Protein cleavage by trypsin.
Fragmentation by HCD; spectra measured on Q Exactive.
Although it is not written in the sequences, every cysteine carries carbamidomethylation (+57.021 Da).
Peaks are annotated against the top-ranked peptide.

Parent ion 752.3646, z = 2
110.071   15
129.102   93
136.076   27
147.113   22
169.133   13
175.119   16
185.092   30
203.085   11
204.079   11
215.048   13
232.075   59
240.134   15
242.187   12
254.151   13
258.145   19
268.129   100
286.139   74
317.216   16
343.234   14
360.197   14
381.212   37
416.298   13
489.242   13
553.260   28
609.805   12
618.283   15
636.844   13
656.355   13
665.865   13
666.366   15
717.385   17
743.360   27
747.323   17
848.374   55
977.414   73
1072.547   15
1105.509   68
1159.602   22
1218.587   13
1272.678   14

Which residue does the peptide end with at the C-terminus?
Arginine [R].

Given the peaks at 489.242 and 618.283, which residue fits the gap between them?
gap=129.041; residue=glutamate (E); residue mass=129.043

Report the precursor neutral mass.
In daltons, 1502.715, from (m/z − 1.00728) × 2.

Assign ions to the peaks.
268.129 -> b3-H2O, 286.139 -> b3, 977.414 -> y8, 1105.509 -> y9, 848.374 -> y7, 381.212 -> b4-H2O, 185.092 -> b2, 553.260 -> y9(2+), 743.360 -> precursor-H2O(2+), 258.145 -> a3, 747.323 -> y6, 175.119 -> y1, 618.283 -> y5, 360.197 -> y3, 343.234 -> int TIK, 1218.587 -> y10, 656.355 -> b6, 489.242 -> y4, 609.805 -> y10(2+), 242.187 -> int IK

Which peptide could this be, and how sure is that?
(ac)-AATIKETEEENAR
Assignment confidence: 0.99
Other candidates: none close

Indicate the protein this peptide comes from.
FYVE-type domain-containing protein (NEMVEDRAFT_v1g171700, A7SKV8), residues 2 to 14.